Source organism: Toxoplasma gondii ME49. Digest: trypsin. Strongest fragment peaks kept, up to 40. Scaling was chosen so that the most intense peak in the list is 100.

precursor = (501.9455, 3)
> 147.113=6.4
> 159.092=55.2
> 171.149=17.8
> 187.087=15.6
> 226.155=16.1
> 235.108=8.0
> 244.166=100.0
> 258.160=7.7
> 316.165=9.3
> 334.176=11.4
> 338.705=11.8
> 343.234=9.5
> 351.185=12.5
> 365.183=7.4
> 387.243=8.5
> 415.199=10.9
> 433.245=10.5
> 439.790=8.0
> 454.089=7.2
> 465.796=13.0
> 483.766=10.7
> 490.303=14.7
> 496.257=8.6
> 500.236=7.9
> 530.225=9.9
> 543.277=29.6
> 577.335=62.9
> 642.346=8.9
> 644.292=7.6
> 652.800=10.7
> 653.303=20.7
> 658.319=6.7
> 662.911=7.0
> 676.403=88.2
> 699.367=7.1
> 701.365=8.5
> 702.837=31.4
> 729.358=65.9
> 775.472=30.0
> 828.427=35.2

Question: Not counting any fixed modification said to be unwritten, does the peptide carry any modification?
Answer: No, none to report.

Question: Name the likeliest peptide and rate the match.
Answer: AKDDLWVVSFVPK (confidence 99%)

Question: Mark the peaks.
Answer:
y2: 244.17
y6: 676.40
b6: 729.36
y5: 577.34
immonium W: 159.09
b7: 828.43
y7: 775.47
b5: 543.28
y2-H2O: 226.16
y4: 490.30
y6++: 338.71
internal VSF: 334.18
internal DLW: 415.20
internal VVSF: 433.25
internal DDLW: 530.23
y3: 343.23
internal VSF-H2O: 316.17
a6: 701.37
internal SF: 235.11
b6++: 365.18
y1: 147.11

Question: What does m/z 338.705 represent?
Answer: m/z 338.705 is assigned as y6++, that is, the last 6 residues (VSFVPK), charge 2+.